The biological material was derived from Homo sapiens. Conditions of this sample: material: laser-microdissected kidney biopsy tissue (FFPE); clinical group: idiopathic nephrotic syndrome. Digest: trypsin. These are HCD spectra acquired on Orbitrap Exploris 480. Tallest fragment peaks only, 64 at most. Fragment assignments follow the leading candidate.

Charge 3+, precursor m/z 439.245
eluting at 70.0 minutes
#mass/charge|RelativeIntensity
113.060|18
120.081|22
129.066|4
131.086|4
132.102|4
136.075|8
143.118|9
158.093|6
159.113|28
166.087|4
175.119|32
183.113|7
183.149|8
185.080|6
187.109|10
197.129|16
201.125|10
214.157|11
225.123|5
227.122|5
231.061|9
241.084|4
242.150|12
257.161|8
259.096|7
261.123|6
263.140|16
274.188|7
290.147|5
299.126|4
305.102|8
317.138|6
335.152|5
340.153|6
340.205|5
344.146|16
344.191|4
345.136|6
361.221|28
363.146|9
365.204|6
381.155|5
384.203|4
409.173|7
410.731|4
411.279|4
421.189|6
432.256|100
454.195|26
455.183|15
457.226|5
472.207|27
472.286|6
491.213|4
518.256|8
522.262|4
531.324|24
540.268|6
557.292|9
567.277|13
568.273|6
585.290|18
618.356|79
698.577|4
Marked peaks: y1-NH3 = 158.093; int SV-CO = 159.113; y1 = 175.119; int LS-H2O = 183.113; int SV = 187.109; int LS = 201.125; a2 = 214.157; b2-NH3 = 225.123; int DD = 231.061; b2 = 242.150; y2-NH3 = 257.161; y2 = 274.188; b3-NH3 = 340.153; int IDD = 344.146; y3-NH3 = 344.191; y3 = 361.221; y4 = 432.256; b4-H2O = 454.195; b4-NH3 = 455.183; int IDDI = 457.226; b4 = 472.207; y5 = 531.324; a5 = 557.292; b5-H2O = 567.277; b5 = 585.290; y6 = 618.356
Proposed peptide: QIDDILSVASVR, secure, 99%
Formula: C56H98N16O20
Monoisotopic mass: 1314.7143 Da
Bond coverage: 9 of 11
Measured neutral mass: 1314.713 Da